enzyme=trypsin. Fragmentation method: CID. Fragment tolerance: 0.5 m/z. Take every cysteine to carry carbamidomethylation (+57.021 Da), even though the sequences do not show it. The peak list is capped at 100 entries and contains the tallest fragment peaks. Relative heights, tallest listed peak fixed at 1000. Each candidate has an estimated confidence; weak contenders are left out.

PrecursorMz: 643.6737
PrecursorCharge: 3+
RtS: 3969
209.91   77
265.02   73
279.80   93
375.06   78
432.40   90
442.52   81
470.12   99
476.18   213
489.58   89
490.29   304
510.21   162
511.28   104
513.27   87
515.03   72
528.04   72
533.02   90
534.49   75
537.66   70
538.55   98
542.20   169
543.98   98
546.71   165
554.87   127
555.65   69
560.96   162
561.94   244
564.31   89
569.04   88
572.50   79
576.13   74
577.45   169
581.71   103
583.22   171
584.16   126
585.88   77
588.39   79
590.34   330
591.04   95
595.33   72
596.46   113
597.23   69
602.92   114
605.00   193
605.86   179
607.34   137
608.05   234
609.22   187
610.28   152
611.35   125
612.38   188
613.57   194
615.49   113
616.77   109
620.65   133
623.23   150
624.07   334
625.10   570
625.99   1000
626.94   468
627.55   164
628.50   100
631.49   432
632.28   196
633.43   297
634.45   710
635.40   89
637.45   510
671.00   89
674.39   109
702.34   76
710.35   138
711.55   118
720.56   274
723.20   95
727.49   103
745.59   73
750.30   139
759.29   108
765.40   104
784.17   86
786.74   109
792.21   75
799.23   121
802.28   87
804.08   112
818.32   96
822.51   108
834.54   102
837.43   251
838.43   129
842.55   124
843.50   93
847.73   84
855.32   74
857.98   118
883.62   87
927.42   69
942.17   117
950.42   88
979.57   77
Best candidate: GQKPVPGTDVISLFEDAR
Chance of being right: 99%
PTMs: none
Theoretical neutral mass: 1928.0003 Da
Backbone bonds with an ion: 11 of 17
Precursor neutral mass: 1927.999 Da
Explained peaks: y4 490.29 | b5 510.21 | b12 2+ 590.34 | b6 607.34 | y17 3+ 625.10 | y11 2+ 633.43 | y5 637.45 | y13 2+ 710.35 | b14 2+ 720.56 | y6 750.30 | b8 765.40 | y7 837.43 | y7 M+1 838.43 | b16 2+ 842.55 | y8 950.42 | b10 979.57